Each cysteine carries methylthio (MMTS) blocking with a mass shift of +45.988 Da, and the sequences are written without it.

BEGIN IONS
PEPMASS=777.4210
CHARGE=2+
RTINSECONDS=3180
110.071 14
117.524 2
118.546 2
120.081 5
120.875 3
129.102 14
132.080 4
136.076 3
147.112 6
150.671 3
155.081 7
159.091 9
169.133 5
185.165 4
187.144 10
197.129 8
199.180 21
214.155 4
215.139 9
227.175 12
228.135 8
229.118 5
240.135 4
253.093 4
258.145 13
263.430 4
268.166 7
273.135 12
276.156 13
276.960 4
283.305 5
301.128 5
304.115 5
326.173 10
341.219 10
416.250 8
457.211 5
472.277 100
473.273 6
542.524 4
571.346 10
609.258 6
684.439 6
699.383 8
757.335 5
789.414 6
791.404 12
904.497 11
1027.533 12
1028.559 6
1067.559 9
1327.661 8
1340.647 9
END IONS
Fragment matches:
y1	147.11
y2	276.16
y4	472.28
y5	571.35
y9	1027.53
y11	1327.66
b2	227.18
b3	341.22
y1-H2O	129.10
y2-H2O	258.15
a2	199.18
internal VP-CO	169.13
internal VP	197.13
internal IN	228.14
internal VE	229.12
internal NW-CO	273.14
internal NW	301.13
internal PVE	326.17
Imm-W	159.09
Rank 1: IINWNDNLVPVEK
Certainty: 0.99
PTMs: none
Elemental formula: C71H112N18O21
Calculated mass: 1552.8249 Da
Mass error: +1.6 ppm
Bond coverage: 7 of 12
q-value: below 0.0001
Taxon: Diaphorina citri
Measured neutral mass: 1552.827 Da
Stretches of unproven order: N5-L8, P10-V11

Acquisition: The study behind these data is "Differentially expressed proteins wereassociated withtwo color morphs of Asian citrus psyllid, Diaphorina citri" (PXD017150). Origin (species): Diaphorina citri. For digestion, trypsin was used. Tandem mass spectra were obtained on Q Exactive.